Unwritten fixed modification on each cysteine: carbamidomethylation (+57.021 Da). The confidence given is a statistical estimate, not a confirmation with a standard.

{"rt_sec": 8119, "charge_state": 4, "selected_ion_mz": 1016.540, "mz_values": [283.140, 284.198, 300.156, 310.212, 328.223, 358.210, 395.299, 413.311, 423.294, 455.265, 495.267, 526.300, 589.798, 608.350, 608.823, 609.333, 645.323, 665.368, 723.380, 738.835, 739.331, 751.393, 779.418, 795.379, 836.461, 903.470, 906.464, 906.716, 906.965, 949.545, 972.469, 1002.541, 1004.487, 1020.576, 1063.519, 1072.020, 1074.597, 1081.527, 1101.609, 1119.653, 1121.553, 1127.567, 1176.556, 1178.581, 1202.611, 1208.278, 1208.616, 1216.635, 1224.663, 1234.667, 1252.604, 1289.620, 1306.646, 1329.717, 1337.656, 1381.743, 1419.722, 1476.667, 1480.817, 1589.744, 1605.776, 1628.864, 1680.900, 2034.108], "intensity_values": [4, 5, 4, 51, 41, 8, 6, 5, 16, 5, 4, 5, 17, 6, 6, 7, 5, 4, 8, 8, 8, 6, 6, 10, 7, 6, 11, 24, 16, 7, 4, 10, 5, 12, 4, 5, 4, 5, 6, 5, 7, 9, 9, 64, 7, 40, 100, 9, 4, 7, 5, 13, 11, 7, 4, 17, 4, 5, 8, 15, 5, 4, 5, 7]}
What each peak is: y3 +NPK 358.210; y4 +H 495.267; y5 +L 608.350; y6 +D 723.380; y7 +L 836.461; y8 +L 949.545; y9 +A 1020.576; y10 +V 1119.653; y11 +D 1234.667; y12 +F 1381.743; y13 +V 1480.817; y15 +SL 1680.900; y19 2034.108; y34(3+) 1208.278; b3 +IIT 328.223; y11-NH3(2+) 609.333; b3-H2O 310.212; b4-H2O 423.294; int(PGQ) 283.140; int(VAL) 284.198; int(IPPF) 455.265; int(PPFLA) 526.300; y34(3+)+i 1208.616
Rank 1: IITIPPFLAYGEEGDGKDIPGQASLVFDVALLDLHNPK
Match confidence: good
Calculated monoisotopic mass: 4062.1354 Da
Matched intensity: 51%
Cleavages seen: 15 of 37
From protein: peptidylprolyl isomerase (Fkbp9, G3HMQ0)
Observed mass: 4062.131 Da
Residues whose order the peaks leave open: I1-T3, P5-I19, P20-A23, S24-L25, N36-K38
Likely also present: DKTISSSLAVVDLIDAIQPGCINYDLVK, charge 3, m/z 1016.53; its peaks: y6 751.393; b9 903.470; b10 1002.541; y9 1081.527; b11 1101.609; y10 1178.581; b12 1216.635; y11 1306.646; b13 1329.717; y12 1419.722; b16 1628.864

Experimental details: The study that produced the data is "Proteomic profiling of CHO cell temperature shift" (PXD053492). Organism(s): Cricetulus griseus. The sample: strain: CHO-K1 (monoclonal antibody producing); material: cells; medium: SFM-II; treatment: temperature shift to 31 °C. Proteins were cut into peptides with trypsin. Acquisition details: instrument Orbitrap Eclipse, fragmentation HCD.